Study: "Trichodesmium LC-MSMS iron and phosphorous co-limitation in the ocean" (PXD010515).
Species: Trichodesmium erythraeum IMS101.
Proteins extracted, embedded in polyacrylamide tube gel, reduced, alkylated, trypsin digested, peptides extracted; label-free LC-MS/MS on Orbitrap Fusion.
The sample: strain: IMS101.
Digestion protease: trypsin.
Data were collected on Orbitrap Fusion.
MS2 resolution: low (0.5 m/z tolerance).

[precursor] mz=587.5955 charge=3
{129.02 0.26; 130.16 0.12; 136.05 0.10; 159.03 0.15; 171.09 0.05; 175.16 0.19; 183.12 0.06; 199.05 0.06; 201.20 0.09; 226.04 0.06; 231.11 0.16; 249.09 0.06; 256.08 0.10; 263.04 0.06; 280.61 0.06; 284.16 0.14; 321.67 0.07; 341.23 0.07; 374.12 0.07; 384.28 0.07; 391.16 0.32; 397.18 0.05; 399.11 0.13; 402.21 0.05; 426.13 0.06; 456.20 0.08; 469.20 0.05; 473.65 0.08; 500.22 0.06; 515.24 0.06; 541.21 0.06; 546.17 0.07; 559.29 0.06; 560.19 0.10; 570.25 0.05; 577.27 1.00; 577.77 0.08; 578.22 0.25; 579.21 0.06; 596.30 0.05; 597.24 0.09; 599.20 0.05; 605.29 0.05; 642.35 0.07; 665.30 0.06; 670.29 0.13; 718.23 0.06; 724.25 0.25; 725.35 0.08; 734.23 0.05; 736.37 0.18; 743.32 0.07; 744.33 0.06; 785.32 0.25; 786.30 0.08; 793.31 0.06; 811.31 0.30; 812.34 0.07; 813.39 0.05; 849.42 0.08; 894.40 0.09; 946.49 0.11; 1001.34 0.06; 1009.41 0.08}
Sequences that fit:
1. EFKPWDM[+15.9949]SFWSER (almost certain, 99%)
Elemental formula: C82H109N19O23S | Calculated monoisotopic mass: 1759.7664 Da | Precursor error: -1.0 ppm | Explained intensity: 38% | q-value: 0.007 | Protein match: oligopeptidase A (Tery_4649, Q10VV5) | Position in protein: 338-350 | Observed mass: 1759.765 Da | Order taken from the database: E1-D6, S11-E12
Peaks accounted for: 159.03 is imm(W); 175.16 is y(1); 249.09 is a(2); 374.12 is y(3)-NH3; 391.16 is y(3); 402.21 is b(6)++; 559.29 is y(4)-H2O; 560.19 is y(4)-NH3; 577.27 is y(4); 724.25 is y(5); 725.35 is y(5) iso1; 811.31 is y(6); 812.34 is y(6) iso1